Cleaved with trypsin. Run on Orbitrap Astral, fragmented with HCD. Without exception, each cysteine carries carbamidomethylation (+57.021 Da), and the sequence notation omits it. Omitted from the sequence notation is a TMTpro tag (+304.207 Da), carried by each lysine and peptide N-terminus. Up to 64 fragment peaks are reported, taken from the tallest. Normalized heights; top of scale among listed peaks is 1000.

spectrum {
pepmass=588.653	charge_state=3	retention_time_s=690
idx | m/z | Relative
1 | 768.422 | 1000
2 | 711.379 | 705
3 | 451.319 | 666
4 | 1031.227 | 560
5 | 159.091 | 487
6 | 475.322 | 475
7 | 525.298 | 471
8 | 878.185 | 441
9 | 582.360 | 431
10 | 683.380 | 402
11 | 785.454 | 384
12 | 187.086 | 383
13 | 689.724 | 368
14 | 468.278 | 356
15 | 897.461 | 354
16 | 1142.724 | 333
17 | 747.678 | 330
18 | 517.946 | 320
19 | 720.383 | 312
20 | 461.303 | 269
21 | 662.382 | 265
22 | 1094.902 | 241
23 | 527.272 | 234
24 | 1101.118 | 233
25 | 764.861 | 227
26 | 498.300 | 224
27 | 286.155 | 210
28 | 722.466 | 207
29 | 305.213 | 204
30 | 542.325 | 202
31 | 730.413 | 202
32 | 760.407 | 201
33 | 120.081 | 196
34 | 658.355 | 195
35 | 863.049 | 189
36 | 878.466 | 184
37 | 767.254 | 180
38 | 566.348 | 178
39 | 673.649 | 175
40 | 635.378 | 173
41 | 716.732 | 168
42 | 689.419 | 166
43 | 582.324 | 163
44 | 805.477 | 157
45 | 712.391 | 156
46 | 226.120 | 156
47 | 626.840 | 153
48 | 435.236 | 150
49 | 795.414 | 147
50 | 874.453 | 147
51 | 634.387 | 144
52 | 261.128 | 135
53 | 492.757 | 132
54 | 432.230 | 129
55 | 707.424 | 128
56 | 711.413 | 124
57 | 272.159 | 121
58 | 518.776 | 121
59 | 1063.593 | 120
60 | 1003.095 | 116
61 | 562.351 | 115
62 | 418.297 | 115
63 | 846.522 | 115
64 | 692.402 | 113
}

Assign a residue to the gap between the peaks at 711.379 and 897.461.
The gap amounts to 186.082; the matching residue is tryptophan (W) at residue mass 186.079.

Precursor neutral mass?
The calculation (m/z − 1.00728) × 3 returns 1762.937 Da.

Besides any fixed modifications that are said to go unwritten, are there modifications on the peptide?
No modifications to list.

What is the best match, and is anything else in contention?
{"YGWWVGEMK": "confident"}

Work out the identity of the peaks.
imm. W	159.09
whole tag	305.21
y1	451.32
b1	468.28
y6-NH3(2+)	518.78
b2	525.30
y2	582.36
a3	683.38
b3	711.38
y4	768.42
b4	897.46

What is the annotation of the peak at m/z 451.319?
The peak at m/z 451.319 is assigned to y1, which represents the last residue (K), charge 1+.